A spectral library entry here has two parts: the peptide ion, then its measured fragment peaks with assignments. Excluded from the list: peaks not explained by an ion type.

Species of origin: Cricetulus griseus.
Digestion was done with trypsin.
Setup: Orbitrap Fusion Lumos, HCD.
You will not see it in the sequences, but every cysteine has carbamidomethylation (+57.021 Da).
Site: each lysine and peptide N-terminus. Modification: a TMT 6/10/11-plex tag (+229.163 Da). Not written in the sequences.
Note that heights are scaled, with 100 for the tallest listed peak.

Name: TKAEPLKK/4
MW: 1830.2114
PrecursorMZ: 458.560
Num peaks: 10
230.170 100 tag ion
331.218 8 b1
376.276 28 y1
380.260 9 b3++
444.781 27 b4++
472.339 40 y4++
572.379 7 y6++
572.879 8 y6++ M+1
888.556 10 b4
943.672 13 y4
Probability correct: 0.99

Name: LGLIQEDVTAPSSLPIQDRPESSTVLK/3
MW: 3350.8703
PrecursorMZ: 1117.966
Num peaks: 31
230.170 100 tag ion
242.150 6 IQ internal
315.259 20 a1
343.255 29 b1
373.136 8 QED internal
376.276 37 y1
400.276 49 b2
485.365 33 a3
489.360 20 y2
513.360 77 b3
588.428 6 y3
598.449 12 a4
623.372 22 y9++
626.444 46 b4
754.502 25 b5
849.983 7 y13++
850.484 13 y13++ M+1
863.540 11 y6
883.545 14 b6
998.571 61 b7
1042.084 11 y17++
1042.585 24 y17++ M+1
1089.632 21 y8
1097.640 15 b8
1198.687 16 b9
1245.735 13 y9
1251.714 7 b10-H2O
1252.716 8 b10-H2O M+1
1269.724 14 b10
1698.957 13 y13
1699.960 17 y13 M+1
Probability correct: 0.99

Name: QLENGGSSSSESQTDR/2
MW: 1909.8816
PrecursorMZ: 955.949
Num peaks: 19
175.119 73 y1
216.097 8 SQ internal
230.170 75 tag ion
330.234 47 a1
358.229 100 b1
443.316 11 a2
471.313 46 b2
572.362 12 a3
588.273 10 y5-H2O
600.356 39 b3
606.284 29 y5
714.397 20 b4
828.440 10 b6
947.443 29 parent-NH3++
996.425 11 y9
1197.498 14 y12
1198.499 20 y12 M+1
1311.537 13 y13
1553.673 12 y15
Probability correct: 0.99